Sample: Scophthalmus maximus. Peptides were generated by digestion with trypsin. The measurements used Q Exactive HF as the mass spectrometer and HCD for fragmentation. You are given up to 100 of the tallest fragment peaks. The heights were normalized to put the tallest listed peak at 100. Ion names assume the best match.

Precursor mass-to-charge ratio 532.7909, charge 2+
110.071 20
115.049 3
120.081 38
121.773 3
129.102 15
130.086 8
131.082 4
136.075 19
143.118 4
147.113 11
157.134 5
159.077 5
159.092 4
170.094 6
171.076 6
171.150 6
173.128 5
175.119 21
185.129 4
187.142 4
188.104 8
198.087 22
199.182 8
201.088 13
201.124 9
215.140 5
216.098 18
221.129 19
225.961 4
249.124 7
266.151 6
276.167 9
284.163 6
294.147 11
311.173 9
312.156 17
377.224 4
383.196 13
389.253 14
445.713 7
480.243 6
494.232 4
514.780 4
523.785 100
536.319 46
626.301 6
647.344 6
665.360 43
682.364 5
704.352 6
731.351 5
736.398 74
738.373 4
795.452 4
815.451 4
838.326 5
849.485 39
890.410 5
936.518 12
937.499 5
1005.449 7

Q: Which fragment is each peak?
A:
mz,ion
175.119,y1 +R
276.167,y2 +T
389.253,y3 +I
536.319,y4 +F
665.360,y5 +E
736.398,y6 +A
849.485,y7 +I
936.518,y8 +S
216.098,b2 +QS
647.344,y5-H2O
198.087,b2-H2O
311.173,b3-H2O
312.156,b3-NH3
383.196,b4-NH3
188.104,a2
523.785,parent-H2O++
157.134,int. IA-CO
173.128,int. SI-CO
185.129,int. IA
201.088,int. AE
201.124,int. SI
215.140,int. IT
120.081,Imm-F

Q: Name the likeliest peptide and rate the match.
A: QSIAEFITR
ID confidence: very high
Also possible: none found

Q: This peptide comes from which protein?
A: alanine transaminase (LOC118318705, A0A8D3CX05), residues 115 to 123 (shared; other genes: 2).

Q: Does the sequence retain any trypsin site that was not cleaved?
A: None present.

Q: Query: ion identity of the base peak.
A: You are looking at parent-H2O++ at m/z 523.785, which corresponds to the whole peptide after loss of water.

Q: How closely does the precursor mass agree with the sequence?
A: Calculation gives m/z 532.7904, hence an error of +1.0 ppm.